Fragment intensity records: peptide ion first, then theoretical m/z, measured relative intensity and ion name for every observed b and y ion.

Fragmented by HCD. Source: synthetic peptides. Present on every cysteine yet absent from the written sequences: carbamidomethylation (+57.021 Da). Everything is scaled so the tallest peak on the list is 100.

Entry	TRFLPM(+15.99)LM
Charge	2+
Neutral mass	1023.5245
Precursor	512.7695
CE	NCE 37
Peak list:
> (150.058,13) = y1
> (258.156,13) = b2
> (259.658,3) = b4++
> (263.142,8) = y2
> (308.184,26) = b5++
> (381.702,4) = b6++
> (405.224,17) = b3
> (410.178,3) = y3
> (507.231,12) = y4
> (518.309,100) = b4
> (615.361,7) = b5
> (762.397,27) = b6
> (875.481,2) = b7
//

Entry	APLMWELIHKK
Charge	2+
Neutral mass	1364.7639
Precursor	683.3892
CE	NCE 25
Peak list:
> (147.113,17) = y1
> (169.097,33) = b2
> (275.208,17) = y2
> (282.181,50) = b3
> (412.267,33) = y3
> (413.222,33) = b4
> (542.802,17) = y8++
> (599.344,33) = y9++
> (610.336,33) = b10++
> (638.435,17) = y5
> (647.871,100) = y10++
> (767.477,33) = y6
> (953.557,83) = y7
> (1084.597,50) = y8
> (1197.681,33) = y9
//

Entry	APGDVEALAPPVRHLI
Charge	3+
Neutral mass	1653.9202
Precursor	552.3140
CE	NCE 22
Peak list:
> (169.097,17) = b2
> (226.119,3) = b3
> (341.146,6) = b4
> (440.214,5) = b5
> (451.782,100) = y8++
> (543.843,5) = y10++
> (569.257,8) = b6
> (608.364,11) = y11++
> (657.898,8) = y12++
> (715.412,3) = y13++
> (743.922,35) = y14++
> (753.378,23) = b8
> (792.449,8) = y15++
> (902.557,15) = y8
//